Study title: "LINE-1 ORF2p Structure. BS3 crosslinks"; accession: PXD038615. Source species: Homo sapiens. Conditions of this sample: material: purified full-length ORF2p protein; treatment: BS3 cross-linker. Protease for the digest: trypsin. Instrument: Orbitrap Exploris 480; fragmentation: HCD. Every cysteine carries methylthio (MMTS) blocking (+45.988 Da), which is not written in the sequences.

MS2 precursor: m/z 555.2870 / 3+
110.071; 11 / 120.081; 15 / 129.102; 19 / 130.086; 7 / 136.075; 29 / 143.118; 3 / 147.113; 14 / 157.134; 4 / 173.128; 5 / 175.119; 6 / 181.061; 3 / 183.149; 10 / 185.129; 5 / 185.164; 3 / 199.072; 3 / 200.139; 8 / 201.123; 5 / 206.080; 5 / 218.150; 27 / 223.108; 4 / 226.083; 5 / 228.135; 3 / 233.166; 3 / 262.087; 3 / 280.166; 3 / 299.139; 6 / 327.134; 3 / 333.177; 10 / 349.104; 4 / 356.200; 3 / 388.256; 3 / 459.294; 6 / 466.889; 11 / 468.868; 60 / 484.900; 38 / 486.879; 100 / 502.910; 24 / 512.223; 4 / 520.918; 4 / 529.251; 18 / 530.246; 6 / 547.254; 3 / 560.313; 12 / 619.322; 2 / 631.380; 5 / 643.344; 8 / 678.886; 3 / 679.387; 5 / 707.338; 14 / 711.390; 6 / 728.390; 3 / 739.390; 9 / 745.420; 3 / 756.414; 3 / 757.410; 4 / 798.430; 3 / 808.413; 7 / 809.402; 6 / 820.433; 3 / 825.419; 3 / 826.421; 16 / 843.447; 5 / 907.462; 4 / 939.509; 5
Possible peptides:
  ENFRPISLM[Oxidation]NIDAK | 0.99
Precursor mass error: -0.5 ppm; Matched intensity: 34%; Bond coverage: 8 of 13; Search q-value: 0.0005; Observed mass: 1662.839 Da
Fragment ions:
120.08: F immonium
129.10: y1-H2O
130.09: y1-NH3
147.11: y1
200.14: y2-H2O
201.12: y2-NH3
218.15: y2
226.08: b2-H2O
333.18: y3
529.25: b4-H2O
530.25: b4-NH3
547.25: b4
560.31: y5
643.34: y6-CH4SO
707.34: y6
739.39: b6-H2O
757.41: b6
820.43: y7
826.42: b7-H2O
907.46: y8
939.51: b8-H2O